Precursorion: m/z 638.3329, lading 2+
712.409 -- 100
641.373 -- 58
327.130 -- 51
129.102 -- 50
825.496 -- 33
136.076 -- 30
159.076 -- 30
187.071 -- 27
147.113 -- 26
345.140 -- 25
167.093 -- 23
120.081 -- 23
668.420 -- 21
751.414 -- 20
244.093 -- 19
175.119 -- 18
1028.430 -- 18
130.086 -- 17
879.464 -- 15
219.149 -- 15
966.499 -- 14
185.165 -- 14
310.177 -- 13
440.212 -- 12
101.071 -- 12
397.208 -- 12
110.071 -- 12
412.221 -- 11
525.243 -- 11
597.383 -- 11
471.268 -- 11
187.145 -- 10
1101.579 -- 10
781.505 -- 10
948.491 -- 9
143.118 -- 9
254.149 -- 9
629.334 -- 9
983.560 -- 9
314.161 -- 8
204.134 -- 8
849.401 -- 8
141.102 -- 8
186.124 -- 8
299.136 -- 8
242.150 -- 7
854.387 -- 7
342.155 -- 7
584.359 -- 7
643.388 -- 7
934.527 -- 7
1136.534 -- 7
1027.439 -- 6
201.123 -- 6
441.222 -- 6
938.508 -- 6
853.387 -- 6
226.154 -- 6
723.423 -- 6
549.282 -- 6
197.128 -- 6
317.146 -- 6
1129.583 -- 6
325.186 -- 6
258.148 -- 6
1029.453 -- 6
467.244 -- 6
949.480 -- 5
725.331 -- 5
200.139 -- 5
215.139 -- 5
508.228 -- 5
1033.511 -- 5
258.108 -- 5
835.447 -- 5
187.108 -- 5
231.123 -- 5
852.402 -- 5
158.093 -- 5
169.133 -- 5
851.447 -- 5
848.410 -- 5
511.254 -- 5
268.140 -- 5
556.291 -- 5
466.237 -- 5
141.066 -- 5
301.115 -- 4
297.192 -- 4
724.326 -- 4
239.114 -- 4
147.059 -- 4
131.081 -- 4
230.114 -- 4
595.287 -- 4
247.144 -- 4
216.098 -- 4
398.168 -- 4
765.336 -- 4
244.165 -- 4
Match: [Gln->pyro-Glu]-QRQEIIQSYK [very likely, 90%]
Calculated monoisotopic mass: 1274.6619 Da | Share of listed intensity explained: 22% | Bonds covered: 6 of 9 | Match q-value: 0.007 | Protein's organism: Equus caballus | Order not fixed by the main ion series: Q1-R2, Q3-E4
Fragment annotation: Imm-Q at 101.071, y1-H2O at 129.102, y1-NH3 at 130.086, Imm-Y at 136.076, y1 at 147.113, b2 at 268.140, y2 at 310.177, y3 at 397.208, b4 at 525.243, p-H2O 2+ at 629.334, b6 at 751.414, b7 at 879.464, a8 at 938.508, b8-H2O at 948.491, b8-NH3 at 949.480, b8 at 966.499

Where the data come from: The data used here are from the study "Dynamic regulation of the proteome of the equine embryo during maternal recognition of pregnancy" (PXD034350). This sample is of Equus caballus origin. Recorded for this sample: material: embryo (conceptus). The digesting enzyme was trypsin. Instrument used: Q Exactive HF. Fragmentation used: HCD.